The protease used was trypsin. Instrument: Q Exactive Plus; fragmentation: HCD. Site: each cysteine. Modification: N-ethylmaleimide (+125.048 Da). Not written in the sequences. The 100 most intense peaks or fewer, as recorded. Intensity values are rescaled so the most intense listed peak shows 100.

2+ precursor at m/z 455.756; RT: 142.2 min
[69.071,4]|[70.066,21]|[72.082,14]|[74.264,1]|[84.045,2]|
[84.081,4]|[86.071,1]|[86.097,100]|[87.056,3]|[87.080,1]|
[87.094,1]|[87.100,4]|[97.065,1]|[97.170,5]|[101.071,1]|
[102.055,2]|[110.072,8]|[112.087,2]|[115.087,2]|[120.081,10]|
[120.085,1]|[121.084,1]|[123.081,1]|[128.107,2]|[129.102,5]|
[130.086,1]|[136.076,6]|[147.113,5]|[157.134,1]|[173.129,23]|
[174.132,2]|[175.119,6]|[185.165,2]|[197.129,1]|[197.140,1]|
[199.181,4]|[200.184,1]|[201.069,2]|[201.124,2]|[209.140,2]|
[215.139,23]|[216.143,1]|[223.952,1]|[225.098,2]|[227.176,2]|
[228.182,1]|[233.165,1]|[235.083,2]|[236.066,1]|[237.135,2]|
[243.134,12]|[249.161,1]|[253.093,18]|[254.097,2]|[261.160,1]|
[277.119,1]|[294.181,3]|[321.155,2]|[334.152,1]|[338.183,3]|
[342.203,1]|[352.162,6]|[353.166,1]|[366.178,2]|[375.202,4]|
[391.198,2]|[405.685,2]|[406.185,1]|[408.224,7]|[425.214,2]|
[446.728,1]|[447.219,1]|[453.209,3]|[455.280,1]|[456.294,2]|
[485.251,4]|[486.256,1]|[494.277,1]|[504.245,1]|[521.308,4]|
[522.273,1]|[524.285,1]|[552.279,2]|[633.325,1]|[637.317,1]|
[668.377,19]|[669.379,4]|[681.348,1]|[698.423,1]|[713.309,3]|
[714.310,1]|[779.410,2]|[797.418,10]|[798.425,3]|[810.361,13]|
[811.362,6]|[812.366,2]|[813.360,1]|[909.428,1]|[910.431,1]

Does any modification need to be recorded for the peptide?
No, nothing to report.

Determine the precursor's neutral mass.
909.497 Da, i.e. (m/z − 1.00728) × 2.

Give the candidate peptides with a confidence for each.
IEFINFK, probability 99%

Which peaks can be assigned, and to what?
imm(E-H2O) 84.045 | imm(K-NH3) 84.081 | imm(L/I) 86.097 | imm(N) 87.056 | imm(E) 102.055 | imm(F) 120.081 | imm(F) isotope 121.084 | y1-H2O 129.102 | y1-NH3 130.086 | y1 147.113 | a2 215.139 | a2 isotope 216.143 | b2 243.134 | y4++ 261.160 | internal EF 277.119 | y2 294.181 | internal FIN 375.202 | y3-NH3 391.198 | y3 408.224 | internal EFIN 504.245 | y4 521.308 | internal FINF 522.273 | y5 668.377 | y5 isotope 669.379 | y6-H2O 779.410 | y6 797.418 | y6 isotope 798.425

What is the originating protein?
LD17001p (rdog, Q961D3), residues 1098 to 1104.

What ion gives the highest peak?
m/z 86.097 is imm(L/I): the immonium ion of leucine or isoleucine.

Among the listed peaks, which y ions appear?
y1, y2, y3, y4, y5 and y6.

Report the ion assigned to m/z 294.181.
The m/z 294.181 peak is y2, meaning the last 2 residues (FK), charge 1+.